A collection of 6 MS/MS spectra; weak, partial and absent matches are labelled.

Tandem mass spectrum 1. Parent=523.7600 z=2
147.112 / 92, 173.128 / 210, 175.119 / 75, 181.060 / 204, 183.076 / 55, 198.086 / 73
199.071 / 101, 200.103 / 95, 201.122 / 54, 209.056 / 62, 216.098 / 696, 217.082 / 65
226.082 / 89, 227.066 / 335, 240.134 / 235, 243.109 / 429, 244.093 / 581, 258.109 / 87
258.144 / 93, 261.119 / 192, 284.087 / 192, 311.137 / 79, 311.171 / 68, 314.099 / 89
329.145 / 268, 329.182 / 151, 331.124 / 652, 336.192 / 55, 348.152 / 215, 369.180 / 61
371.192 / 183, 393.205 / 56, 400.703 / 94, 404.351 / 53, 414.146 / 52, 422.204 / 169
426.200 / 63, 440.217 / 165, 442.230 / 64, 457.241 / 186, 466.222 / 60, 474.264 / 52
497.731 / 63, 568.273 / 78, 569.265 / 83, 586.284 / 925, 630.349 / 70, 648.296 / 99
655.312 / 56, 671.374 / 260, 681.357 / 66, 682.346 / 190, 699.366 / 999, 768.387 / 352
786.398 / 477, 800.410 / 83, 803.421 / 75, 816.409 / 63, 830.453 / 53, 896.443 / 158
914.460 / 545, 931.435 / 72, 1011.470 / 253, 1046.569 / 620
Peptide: KEAQELSQN [0.99]
Identified fragments: 261.119 (y2) | 348.152 (y3) | 258.144 (b2) | 329.182 (b3) | 457.241 (b4) | 586.284 (b5) | 699.366 (b6) | 786.398 (b7) | 914.460 (b8) | 243.109 (y2-H2O) | 244.093 (y2-NH3) | 331.124 (y3-NH3) | 240.134 (b2-H2O) | 311.171 (b3-H2O) | 440.217 (b4-NH3) | 568.273 (b5-H2O) | 681.357 (b6-H2O) | 682.346 (b6-NH3) | 768.387 (b7-H2O) | 896.443 (b8-H2O) | 671.374 (a6) | 173.128 (LS-CO internal) | 198.086 (SQ-H2O internal) | 200.103 (AQ internal) | 201.122 (LS internal) | 216.098 (SQ internal) | 258.109 (QE internal) | 311.137 (EAQ-H2O internal) | 329.145 (EAQ internal) | 371.192 (QEL internal) | 442.230 (AQEL internal)

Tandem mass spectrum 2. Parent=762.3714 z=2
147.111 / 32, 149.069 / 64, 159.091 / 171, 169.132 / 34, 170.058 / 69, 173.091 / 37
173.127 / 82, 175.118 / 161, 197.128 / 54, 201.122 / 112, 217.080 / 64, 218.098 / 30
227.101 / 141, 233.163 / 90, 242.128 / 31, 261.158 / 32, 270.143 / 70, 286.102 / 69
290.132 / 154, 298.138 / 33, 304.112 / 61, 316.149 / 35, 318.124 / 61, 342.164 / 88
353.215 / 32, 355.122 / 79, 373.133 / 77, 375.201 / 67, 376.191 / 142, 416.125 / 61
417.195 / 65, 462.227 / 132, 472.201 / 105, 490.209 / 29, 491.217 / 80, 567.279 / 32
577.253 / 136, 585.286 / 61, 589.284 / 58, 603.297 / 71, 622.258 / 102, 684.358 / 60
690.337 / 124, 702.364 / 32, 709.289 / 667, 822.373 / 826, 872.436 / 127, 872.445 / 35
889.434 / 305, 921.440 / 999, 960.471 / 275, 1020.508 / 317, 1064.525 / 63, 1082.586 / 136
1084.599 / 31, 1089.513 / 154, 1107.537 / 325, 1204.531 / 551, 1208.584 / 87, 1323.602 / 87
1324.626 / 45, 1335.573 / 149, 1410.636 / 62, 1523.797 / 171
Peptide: ISDTSVVLSMDNSR [0.99]
Identified fragments: 175.118 (y1) | 376.191 (y3) | 491.217 (y4) | 622.258 (y5) | 709.289 (y6) | 822.373 (y7) | 921.440 (y8) | 1020.508 (y9) | 1107.537 (y10) | 1208.584 (y11) | 1323.602 (y12) | 1410.636 (y13) | 201.122 (b2) | 316.149 (b3) | 417.195 (b4) | 603.297 (b6) | 702.364 (b7) | 298.138 (b3-H2O) | 585.286 (b6-H2O) | 684.358 (b7-H2O) | 173.127 (a2) | 217.080 (DT internal) | 286.102 (SDT-H2O internal) | 304.112 (SDT internal)

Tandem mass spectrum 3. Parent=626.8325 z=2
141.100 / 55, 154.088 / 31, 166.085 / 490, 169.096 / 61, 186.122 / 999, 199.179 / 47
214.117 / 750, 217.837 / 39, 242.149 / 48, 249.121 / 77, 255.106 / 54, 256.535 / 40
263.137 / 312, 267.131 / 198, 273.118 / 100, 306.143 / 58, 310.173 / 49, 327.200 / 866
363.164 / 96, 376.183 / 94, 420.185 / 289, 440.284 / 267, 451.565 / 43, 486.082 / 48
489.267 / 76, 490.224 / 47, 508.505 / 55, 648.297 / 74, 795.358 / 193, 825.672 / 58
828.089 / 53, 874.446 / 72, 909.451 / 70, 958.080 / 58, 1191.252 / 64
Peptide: NVLIFDLGGGTF [0.90]
Identified fragments: 166.085 (y1) | 267.131 (y2) | 214.117 (b2) | 327.200 (b3) | 440.284 (b4) | 249.121 (y2-H2O) | 306.143 (y3-H2O) | 363.164 (y4-H2O) | 420.185 (y5-H2O) | 648.297 (y7-H2O) | 795.358 (y8-H2O) | 310.173 (b3-NH3) | 186.122 (a2) | 273.118 (GGGT internal) | 376.183 (IFD internal) | 489.267 (LIFD internal)

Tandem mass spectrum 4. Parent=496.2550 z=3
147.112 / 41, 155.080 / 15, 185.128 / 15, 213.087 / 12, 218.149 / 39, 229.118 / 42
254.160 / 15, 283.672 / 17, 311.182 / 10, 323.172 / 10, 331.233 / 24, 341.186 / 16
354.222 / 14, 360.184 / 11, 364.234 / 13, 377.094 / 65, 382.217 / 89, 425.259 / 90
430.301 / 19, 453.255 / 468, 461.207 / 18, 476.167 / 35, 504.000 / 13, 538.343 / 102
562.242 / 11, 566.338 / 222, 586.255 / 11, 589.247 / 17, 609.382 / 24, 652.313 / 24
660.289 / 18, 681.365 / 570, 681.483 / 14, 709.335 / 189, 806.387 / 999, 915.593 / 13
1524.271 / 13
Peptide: no confident match

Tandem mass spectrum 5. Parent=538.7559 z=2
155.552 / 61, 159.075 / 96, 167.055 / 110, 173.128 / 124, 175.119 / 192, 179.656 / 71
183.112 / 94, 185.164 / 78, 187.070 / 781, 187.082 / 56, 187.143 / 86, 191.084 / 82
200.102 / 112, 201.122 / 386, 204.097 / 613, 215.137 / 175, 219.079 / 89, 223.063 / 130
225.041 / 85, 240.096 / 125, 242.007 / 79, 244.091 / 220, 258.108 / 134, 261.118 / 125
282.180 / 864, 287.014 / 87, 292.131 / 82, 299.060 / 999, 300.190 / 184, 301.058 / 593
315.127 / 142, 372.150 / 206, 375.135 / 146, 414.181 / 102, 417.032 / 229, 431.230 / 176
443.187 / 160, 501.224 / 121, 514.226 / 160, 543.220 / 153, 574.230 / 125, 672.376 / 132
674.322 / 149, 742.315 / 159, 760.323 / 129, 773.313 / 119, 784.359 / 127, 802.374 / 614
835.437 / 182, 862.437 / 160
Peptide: ISVMGGEQAAN [0.99]
Identified fragments: 204.097 (y2) | 201.122 (b2) | 300.190 (b3) | 431.230 (b4) | 674.322 (b7) | 802.374 (b8) | 187.070 (y2-NH3) | 258.108 (y3-NH3) | 514.226 (y5-H2O) | 183.112 (b2-H2O) | 282.180 (b3-H2O) | 784.359 (b8-H2O) | 173.128 (a2) | 200.102 (QA internal) | 244.091 (GGE internal) | 315.127 (GEQ internal) | 372.150 (GGEQ internal) | 375.135 (MGGE internal)

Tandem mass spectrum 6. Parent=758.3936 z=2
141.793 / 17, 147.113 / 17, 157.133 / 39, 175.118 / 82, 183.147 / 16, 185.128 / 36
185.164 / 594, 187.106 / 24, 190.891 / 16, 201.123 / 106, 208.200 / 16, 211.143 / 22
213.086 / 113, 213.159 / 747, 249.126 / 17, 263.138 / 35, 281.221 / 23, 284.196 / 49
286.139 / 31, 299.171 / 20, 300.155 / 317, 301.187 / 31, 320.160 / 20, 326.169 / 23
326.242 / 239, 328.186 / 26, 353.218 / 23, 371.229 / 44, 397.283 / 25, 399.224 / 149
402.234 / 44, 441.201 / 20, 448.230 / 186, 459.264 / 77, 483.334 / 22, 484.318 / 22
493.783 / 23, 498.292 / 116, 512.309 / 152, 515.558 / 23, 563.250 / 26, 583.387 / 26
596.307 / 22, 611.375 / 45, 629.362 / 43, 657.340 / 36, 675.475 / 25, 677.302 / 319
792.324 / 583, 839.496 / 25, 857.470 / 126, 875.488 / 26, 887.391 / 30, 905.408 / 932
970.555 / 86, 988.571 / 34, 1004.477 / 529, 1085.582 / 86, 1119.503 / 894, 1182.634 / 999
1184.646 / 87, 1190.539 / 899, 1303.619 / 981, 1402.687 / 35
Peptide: IVLADVIDNDSWR [0.99]
Identified fragments: 175.118 (y1) | 448.230 (y3) | 563.250 (y4) | 677.302 (y5) | 792.324 (y6) | 905.408 (y7) | 1004.477 (y8) | 1119.503 (y9) | 1190.539 (y10) | 1303.619 (y11) | 1402.687 (y12) | 213.159 (b2) | 326.242 (b3) | 397.283 (b4) | 512.309 (b5) | 611.375 (b6) | 839.496 (b8) | 887.391 (y7-H2O) | 185.164 (a2) | 157.133 (LA-CO internal) | 185.128 (LA internal) | 284.196 (VLA internal) | 286.139 (ADV internal) | 300.155 (LAD internal) | 328.186 (DVI internal) | 399.224 (VLAD internal)

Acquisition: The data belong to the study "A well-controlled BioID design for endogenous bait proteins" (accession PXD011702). The biological source of the sample is Homo sapiens. The study develops a BioID proximity-labelling design for endogenous p53 in which a T2A-BirA* module is knocked into the TP53 locus and a base editor converts T2A cleavage into a p53-BirA* fusion, giving isogenic control and bait populations. Endogenous-design samples are compared with forced overexpression of p53-BirA* and parental controls by label-free quantification after doxorubicin treatment, in biological triplicate. HCT116 cells, doxorubicin 1 µM and biotin 50 µM for 24 h, RIPA lysis, streptavidin bead enrichment of biotinylated proteins, on-bead trypsin digestion, label-free LC-MS/MS on Q Exactive (HCD). Protein digestion was performed with trypsin. The measurements were made on Q Exactive. Fragment peaks have been charge-reduced to 1+ wherever their charge could be determined.